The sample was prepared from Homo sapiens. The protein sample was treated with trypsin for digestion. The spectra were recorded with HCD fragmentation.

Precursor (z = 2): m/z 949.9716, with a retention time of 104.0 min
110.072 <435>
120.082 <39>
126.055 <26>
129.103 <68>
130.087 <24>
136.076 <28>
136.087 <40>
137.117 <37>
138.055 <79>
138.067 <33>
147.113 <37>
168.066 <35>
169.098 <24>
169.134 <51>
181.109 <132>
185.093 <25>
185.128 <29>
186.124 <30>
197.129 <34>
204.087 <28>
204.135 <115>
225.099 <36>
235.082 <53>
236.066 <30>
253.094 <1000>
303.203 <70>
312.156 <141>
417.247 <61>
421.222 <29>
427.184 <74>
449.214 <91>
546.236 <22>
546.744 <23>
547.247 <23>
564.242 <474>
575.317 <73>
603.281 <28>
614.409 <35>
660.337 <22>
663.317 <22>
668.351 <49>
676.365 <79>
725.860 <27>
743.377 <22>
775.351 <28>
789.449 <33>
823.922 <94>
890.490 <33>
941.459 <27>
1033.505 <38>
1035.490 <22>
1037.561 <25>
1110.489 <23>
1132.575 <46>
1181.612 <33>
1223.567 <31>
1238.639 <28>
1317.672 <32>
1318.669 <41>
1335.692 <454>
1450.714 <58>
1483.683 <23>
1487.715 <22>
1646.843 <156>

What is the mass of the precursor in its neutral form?
The value is 1897.929 Da, the product of (m/z − 1.00728) and 2.

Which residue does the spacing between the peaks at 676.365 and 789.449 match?
The separation is 113.084, consistent with leucine or isoleucine (L/I) at residue mass 113.084.

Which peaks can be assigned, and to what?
{"y1 +K": 147.113, "y2 +G": 204.135, "y3 +V": 303.203, "y4 +N": 417.247, "y6 +SA": 575.317, "y7 +T": 676.365, "y8 +L": 789.449, "y9 +T": 890.490, "y10 +F": 1037.561, "y12 +GS": 1181.612, "y13 +G": 1238.639, "y14 +P": 1335.692, "y14++": 668.351, "y15 +D": 1450.714, "y15++": 725.860, "y17 +PV": 1646.843, "y17++": 823.922, "b2 +HD": 253.094, "b4 +PV": 449.214, "b5 +D": 564.242, "b11": 1110.489, "b12 +L": 1223.567, "y1-H2O": 129.103, "y1-NH3": 130.087, "y2-H2O": 186.124, "y14-H2O": 1317.672, "y14-NH3": 1318.669, "b2-H2O": 235.082, "b5-H2O": 546.236, "b11-H2O++": 546.744, "b12-H2O++": 603.281, "a2": 225.099, "a4": 421.222, "prec-NH3++": 941.459, "int PV-CO": 169.134, "int PV": 197.129, "int DPV": 312.156, "int DPVD": 427.184, "imm. H": 110.072, "imm. F": 120.082, "b11-H2O++ isotope": 547.247}

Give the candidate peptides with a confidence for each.
HDPVDPGGSFTLTSANVGK 99%

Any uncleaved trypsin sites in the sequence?
No missed sites.

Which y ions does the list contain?
y1, y2, y3, y4, y6, y7, y8, y9, y10, y12, y13, y14, y15 and y17.

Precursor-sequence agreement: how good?
Calculated m/z 949.9658 implies an error of +6.1 ppm.

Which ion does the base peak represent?
Ion b2 is the peak at m/z 253.094: the first 2 residues (HD), charge 1+.